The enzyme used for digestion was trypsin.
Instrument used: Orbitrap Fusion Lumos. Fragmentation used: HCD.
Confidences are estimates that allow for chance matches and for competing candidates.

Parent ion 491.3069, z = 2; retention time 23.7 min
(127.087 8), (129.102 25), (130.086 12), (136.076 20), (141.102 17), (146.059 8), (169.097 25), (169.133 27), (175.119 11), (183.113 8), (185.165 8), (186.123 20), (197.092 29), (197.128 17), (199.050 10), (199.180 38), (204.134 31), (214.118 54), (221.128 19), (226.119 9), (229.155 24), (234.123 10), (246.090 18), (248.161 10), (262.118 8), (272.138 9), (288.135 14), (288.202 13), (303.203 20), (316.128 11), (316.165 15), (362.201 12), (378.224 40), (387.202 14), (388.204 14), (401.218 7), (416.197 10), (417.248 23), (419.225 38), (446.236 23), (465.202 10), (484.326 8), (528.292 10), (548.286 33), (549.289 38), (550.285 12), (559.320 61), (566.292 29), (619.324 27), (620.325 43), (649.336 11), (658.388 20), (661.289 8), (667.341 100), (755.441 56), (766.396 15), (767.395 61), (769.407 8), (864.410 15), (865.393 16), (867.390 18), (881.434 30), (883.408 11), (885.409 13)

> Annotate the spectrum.
559.320 y6, 755.441 y8, 378.224 y8^2, 199.180 a2, 204.134 y2, 129.102 y1-18, 446.236 y5, 658.388 y7, 186.123 y2-18, 130.086 y1-17

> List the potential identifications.
1. IIPVIGQGGK | confident, 99%
Another precursor seems to contribute: VNFAMNVGK (2+), giving 214.118 b2, 303.203 y3, 417.248 y4, 548.286 y5, 619.324 y6, 766.396 y7